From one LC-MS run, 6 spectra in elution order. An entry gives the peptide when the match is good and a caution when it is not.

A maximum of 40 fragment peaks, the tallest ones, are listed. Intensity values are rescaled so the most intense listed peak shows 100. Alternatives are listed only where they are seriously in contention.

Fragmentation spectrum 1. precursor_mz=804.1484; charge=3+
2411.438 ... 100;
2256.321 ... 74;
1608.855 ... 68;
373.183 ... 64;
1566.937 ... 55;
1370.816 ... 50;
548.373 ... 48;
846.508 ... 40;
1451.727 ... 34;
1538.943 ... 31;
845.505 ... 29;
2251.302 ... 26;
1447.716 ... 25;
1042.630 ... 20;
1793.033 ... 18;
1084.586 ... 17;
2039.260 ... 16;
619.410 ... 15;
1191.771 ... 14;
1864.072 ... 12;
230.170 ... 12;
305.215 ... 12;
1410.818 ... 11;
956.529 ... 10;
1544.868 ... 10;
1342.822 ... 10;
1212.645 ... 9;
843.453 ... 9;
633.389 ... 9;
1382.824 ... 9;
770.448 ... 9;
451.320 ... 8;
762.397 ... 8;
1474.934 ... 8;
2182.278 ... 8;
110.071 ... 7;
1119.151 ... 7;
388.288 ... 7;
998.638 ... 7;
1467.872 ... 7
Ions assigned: 373.183 (b3), 548.373 (y2), 845.505 (y5), 619.410 (y3), 305.215 (whole tag), 451.320 (y1), 1119.151 (y16-NH3^2)
Top candidate: RTDPATPVVK(tmtpro)PVPEAPK(tmtpro)
Confidence in the match: 85%
Alternative assignments: something unlisted 15%

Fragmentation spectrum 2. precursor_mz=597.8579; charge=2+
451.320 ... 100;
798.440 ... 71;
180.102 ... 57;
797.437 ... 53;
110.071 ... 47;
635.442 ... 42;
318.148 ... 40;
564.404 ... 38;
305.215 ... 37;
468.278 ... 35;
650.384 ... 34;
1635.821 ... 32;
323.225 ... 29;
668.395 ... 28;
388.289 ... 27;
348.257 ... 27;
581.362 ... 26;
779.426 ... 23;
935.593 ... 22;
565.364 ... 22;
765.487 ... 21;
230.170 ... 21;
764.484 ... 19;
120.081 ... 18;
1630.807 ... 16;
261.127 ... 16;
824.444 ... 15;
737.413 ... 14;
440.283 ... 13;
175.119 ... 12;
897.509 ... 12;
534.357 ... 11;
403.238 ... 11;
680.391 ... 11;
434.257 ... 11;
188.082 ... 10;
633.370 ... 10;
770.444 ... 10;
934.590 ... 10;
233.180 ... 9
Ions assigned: 451.320 (y1), 635.442 (y3), 318.148 (b3), 564.404 (y2), 305.215 (whole tag), 764.484 (y4), 261.127 (b2), 934.590 (y6)
Top candidate: LM(ox)GLEALK(tmtpro)
Confidence in the match: 99%

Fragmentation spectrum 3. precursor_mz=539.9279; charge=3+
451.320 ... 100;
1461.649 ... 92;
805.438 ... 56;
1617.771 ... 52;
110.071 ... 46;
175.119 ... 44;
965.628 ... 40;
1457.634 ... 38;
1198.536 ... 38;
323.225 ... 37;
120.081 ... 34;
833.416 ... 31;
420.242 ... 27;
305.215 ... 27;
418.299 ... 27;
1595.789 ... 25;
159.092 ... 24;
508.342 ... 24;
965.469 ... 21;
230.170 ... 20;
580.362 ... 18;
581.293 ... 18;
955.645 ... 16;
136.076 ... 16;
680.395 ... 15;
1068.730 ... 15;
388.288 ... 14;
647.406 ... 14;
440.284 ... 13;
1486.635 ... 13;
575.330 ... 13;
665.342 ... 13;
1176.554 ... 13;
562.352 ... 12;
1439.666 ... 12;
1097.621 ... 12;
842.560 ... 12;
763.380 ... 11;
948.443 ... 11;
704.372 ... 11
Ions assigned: 1617.771 (precursor), 175.119 (y1), 1198.536 (y9), 420.242 (b1), 305.215 (whole tag), 159.092 (imm. W), 575.330 (y4), 763.380 (b4), 704.372 (y5)
Top candidate: (tmtpro)-DVEDEETWIR + a sodium ion in place of a proton (+21.982 Da) (site open)
Confidence in the match: 90%

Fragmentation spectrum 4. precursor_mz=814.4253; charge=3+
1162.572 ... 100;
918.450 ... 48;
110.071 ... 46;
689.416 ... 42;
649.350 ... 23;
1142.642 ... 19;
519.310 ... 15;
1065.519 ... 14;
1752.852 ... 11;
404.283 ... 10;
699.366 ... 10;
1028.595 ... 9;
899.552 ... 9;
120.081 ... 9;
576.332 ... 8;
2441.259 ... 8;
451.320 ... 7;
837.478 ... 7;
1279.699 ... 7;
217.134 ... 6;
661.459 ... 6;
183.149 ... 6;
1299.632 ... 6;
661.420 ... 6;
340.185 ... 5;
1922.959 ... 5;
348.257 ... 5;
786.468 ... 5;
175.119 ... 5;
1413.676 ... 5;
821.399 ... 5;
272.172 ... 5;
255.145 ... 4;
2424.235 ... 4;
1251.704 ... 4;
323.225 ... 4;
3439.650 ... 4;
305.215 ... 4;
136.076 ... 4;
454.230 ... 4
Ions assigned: 1162.572 (y10), 918.450 (y8), 110.071 (imm. H), 689.416 (b4), 649.350 (y5), 1142.642 (b8), 519.310 (b2), 1065.519 (y9), 1752.852 (y15), 404.283 (b1), 1028.595 (b7), 899.552 (b6), 120.081 (imm. F), 576.332 (b3), 2441.259 (precursor), 1279.699 (b9), 1299.632 (y11), 661.420 (a4), 340.185 (PIE internal), 1922.959 (y17), 786.468 (b5), 175.119 (y1), 1413.676 (y12), 821.399 (y7), 272.172 (y2), 255.145 (y2-NH3), 1251.704 (a9), 305.215 (whole tag), 454.230 (PIEN internal)
Top candidate: (tmtpro)-VN(deam)GLPIENHPFPGDVMFPR
Confidence in the match: 99%

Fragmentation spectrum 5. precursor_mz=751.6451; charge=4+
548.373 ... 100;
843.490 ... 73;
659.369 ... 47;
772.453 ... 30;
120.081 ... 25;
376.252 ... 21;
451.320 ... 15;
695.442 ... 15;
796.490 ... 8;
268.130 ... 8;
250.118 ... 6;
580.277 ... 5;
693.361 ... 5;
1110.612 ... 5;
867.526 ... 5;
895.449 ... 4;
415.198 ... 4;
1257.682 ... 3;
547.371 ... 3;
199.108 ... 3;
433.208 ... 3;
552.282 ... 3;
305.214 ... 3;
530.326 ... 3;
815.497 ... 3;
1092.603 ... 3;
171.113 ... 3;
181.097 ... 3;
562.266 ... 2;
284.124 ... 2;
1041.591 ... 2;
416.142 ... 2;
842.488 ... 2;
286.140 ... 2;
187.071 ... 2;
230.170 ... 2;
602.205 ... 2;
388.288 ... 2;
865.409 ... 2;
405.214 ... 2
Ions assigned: 548.373 (y2), 843.490 (b6), 659.369 (b4), 772.453 (b5), 120.081 (imm. F), 376.252 (b1), 451.320 (y1), 695.442 (y3), 796.490 (y4), 268.130 (PTS-H2O internal), 580.277 (PTSFF internal), 693.361 (PTSFFI internal), 1110.612 (b9-H2O), 867.526 (y5), 1257.682 (b10-H2O), 199.108 (PT internal), 433.208 (PTSF internal), 305.214 (whole tag), 530.326 (b3), 815.497 (a6), 171.113 (IG internal), 181.097 (PT-H2O internal), 284.124 (PGE internal), 1041.591 (b8), 416.142 (GDQN(deam) internal), 286.140 (PTS internal), 187.071 (GE internal)
Top candidate: (tmtpro)-APGELAPTSFFIGDQN(deam)GEATFPK(tmtpro)
Confidence in the match: 85%
Alternative assignments: something unlisted 15%

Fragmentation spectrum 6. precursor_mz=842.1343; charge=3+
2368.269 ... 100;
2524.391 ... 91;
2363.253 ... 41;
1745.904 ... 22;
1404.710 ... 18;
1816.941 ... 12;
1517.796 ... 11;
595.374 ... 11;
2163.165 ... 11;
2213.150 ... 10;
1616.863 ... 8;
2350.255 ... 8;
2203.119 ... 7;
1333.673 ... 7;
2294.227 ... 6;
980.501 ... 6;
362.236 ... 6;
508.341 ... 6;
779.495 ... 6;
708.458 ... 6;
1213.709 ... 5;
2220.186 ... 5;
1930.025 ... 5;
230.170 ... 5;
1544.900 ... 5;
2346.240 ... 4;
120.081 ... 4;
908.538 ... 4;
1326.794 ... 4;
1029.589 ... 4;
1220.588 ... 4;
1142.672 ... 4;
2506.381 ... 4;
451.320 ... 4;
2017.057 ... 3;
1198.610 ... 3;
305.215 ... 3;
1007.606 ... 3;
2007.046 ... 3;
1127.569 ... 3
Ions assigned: no assignments
Top candidate: not identified

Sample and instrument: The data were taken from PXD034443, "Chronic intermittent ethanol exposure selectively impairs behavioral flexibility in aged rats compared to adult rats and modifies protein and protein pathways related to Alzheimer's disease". The sample was sourced from Rattus norvegicus. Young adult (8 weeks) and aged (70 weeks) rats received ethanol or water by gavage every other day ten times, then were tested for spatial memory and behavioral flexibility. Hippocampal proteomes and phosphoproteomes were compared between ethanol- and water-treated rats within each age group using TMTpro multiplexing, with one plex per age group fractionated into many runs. Conditions of this sample: material: hippocampus; time: young adult (8 weeks old at start); tmt mix: ethanol gavage and water gavage rats; fraction: 1. The digestion used trypsin. The instrument used was Q Exactive HF.